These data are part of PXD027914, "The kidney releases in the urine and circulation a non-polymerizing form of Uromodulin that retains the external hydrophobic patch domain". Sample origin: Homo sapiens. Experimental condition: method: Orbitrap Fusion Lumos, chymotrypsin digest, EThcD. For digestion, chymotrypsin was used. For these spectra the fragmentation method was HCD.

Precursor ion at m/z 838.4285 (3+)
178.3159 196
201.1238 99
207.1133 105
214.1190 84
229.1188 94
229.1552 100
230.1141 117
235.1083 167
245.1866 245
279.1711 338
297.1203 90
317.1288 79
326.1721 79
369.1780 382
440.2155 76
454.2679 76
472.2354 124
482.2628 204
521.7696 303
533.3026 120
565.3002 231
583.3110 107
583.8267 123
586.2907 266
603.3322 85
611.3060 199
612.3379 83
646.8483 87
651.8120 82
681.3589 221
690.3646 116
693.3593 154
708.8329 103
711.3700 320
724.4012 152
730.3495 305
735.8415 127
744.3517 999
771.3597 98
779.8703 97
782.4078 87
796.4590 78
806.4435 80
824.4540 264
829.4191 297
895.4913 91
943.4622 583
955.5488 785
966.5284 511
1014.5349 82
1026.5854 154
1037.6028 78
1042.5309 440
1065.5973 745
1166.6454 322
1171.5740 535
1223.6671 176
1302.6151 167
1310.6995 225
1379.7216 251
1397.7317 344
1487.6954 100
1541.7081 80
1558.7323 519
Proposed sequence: RNVSTGDVNVEMNAAPGVDLTQLL (confidence 0.90)
Mods: none
Formula: C105H177N31O38S
Precursor error: +1.8 ppm
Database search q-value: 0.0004
Species: Homo sapiens
Neutral mass: 2512.264 Da
Order not shown by the fragments: R1-D7, P16-Q22
Marked peaks:
178.3159 196 ?
201.1238 99 int. VE-28
207.1133 105 ?
214.1190 84 int. NV
229.1188 94 int. VE
229.1552 100 ?
230.1141 117 int. TQ
235.1083 167 ?
245.1866 245 y2
279.1711 338 ?
297.1203 90 ?
317.1288 79 int. MNA
326.1721 79 ?
369.1780 382 int. PGVD
440.2155 76 ?
454.2679 76 ?
472.2354 124 b9(2+)
482.2628 204 int. PGVDL
521.7696 303 b10(2+)
533.3026 120 ?
565.3002 231 ?
583.3110 107 int. PGVDLT
583.8267 123 ?
586.2907 266 b11(2+)
603.3322 85 ?
611.3060 199 ?
612.3379 83 ?
646.8483 87 ?
651.8120 82 b12(2+)
681.3589 221 ?
690.3646 116 ?
693.3593 154 ?
708.8329 103 b13(2+)
711.3700 320 ?
724.4012 152 ?
730.3495 305 b7
735.8415 127 b14-17(2+)
744.3517 999 b14(2+)
771.3597 98 b15-17(2+)
779.8703 97 b15(2+)
782.4078 87 ?
796.4590 78 ?
806.4435 80 ?
824.4540 264 ?
829.4191 297 b8
895.4913 91 ?
943.4622 583 b9
955.5488 785 y9
966.5284 511 ?
1014.5349 82 a10
1026.5854 154 y10
1037.6028 78 ?
1042.5309 440 b10
1065.5973 745 ?
1166.6454 322 ?
1171.5740 535 b11
1223.6671 176 ?
1302.6151 167 b12
1310.6995 225 ?
1379.7216 251 ?
1397.7317 344 ?
1487.6954 100 b14
1541.7081 80 b15-17
1558.7323 519 b15